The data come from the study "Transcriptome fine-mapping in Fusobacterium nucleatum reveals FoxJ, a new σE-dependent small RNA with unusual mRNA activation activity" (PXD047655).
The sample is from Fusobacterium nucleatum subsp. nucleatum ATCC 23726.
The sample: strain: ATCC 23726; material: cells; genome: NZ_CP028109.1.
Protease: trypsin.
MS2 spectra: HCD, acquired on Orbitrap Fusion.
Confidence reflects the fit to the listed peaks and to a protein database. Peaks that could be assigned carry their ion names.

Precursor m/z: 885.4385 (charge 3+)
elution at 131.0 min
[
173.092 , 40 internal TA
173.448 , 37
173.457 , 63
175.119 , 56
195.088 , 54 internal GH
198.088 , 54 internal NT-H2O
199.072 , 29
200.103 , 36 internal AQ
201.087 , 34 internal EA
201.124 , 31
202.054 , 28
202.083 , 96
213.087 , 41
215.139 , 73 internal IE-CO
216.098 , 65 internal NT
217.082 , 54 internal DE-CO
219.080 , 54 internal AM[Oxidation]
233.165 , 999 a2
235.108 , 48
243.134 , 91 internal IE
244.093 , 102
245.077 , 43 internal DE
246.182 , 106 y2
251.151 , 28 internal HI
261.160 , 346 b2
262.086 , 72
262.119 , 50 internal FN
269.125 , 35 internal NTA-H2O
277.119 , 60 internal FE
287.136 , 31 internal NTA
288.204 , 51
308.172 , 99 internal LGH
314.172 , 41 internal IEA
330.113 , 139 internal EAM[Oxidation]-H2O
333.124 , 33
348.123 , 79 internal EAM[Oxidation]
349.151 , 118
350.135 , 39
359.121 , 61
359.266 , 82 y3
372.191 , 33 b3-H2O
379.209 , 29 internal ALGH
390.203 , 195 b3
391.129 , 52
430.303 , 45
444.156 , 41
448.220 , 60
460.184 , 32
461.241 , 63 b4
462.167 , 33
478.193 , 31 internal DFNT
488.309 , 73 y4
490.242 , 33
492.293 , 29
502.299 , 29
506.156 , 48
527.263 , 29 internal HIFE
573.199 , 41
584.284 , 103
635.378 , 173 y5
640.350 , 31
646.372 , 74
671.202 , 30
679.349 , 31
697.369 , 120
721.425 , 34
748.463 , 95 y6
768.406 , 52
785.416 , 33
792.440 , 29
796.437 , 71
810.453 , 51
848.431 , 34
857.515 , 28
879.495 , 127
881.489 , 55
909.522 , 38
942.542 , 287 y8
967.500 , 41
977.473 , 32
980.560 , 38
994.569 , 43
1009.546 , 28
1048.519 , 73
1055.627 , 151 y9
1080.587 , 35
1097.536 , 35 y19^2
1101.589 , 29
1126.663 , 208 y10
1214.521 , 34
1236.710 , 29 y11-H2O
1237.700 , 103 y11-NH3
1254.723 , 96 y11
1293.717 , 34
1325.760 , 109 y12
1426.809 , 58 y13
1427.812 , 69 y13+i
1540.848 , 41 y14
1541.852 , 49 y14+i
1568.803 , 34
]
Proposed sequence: FIEAM[Oxidation]DEDFNTAQALGHIFELVK [low]; alternatively FIEAM[Oxidation]NEDFNTAQALGHIFELVK via the M+1 peak [low]